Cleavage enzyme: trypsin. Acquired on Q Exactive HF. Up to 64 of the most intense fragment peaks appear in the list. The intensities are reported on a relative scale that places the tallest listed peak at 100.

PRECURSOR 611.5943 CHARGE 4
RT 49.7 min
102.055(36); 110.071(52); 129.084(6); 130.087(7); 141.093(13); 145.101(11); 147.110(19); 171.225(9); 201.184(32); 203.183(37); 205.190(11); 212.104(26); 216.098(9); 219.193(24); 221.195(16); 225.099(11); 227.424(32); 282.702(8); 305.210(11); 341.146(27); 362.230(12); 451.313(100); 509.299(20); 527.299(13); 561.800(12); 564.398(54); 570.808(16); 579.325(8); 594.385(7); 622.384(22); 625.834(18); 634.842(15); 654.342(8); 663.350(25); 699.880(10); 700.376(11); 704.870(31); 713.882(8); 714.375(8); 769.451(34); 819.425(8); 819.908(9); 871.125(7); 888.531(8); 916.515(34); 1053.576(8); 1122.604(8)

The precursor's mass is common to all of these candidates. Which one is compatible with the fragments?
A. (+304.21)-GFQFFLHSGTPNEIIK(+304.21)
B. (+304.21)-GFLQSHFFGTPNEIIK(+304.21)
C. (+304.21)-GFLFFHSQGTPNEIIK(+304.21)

(+304.21)-GFLFFHSQGTPNEIIK(+304.21), choice C.

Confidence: high
Ions assigned: 102.055 [imm(E)]; 110.071 [imm(H)]; 212.104 [internal-PN]; 216.098 [internal-SQ]; 225.099 [internal-HS]; 282.702 [y2++]; 305.210 [intact tag]; 341.146 [internal-PNE]; 362.230 [b1]; 451.313 [y1]; 509.299 [b2]; 527.299 [b6++]; 561.800 [b7-H2O++]; 564.398 [y2]; 570.808 [b7++]; 594.385 [a3]; 622.384 [b3]; 625.834 [b8-H2O++]; 634.842 [b8++]; 654.342 [b9-H2O++]; 663.350 [b9++]; 704.870 [b10-H2O++]; 713.882 [b10++]; 769.451 [b4]; 819.425 [b12++]; 916.515 [b5]; 1053.576 [b6]; 1122.604 [b7-H2O]